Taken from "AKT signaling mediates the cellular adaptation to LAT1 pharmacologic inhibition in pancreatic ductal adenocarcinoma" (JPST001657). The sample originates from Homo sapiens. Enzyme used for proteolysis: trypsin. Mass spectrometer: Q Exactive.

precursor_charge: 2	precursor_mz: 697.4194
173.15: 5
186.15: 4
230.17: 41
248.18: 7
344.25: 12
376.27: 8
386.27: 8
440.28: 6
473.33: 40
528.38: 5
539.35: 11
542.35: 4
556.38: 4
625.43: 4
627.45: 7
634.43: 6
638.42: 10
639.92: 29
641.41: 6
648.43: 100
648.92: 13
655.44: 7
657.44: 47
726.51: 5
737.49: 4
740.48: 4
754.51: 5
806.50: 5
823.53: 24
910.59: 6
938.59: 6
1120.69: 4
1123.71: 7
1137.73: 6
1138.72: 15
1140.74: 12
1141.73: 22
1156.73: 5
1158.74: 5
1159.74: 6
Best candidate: [TMT6plex]-RAVVVS[Phospho]PK[TMT6plex] - confident, 99%
PTMs: a TMT 6/10/11-plex tag on the N-terminus, phosphorylation on S6 and a TMT 6/10/11-plex tag on K8
Formula: C54[13C]8H111N14[15N]2O17P
Error: -1.2 ppm
Bond coverage: 6 of 7
Protein: Cyclin-K (CCNK, O75909)
Species: Homo sapiens
Observed mass: 1392.824 Da
Order not fixed by the main ion series: A2-V3
Fragment ions:
| m/z | ion |
|---|---|
| 648.43 | precursor-H3PO4++ |
| 230.17 | whole tag |
| 473.33 | y2 |
| 823.53 | b6-H3PO4 |
| 539.35 | b3-NH3 |
| 638.42 | b4-NH3 |
| 376.27 | y1 |
| 386.27 | b1 |
| 655.44 | b4 |
| 627.45 | a4 |
| 641.41 | y4-H3PO4 |
| 910.59 | y7-H3PO4 |
| 440.28 | b2-NH3 |
| 726.51 | a5 |
| 528.38 | a3 |
| 754.51 | b5 |
| 542.35 | y3-H3PO4 |
| 737.49 | b5-NH3 |
| 556.38 | b3 |
| 740.48 | y5-H3PO4 |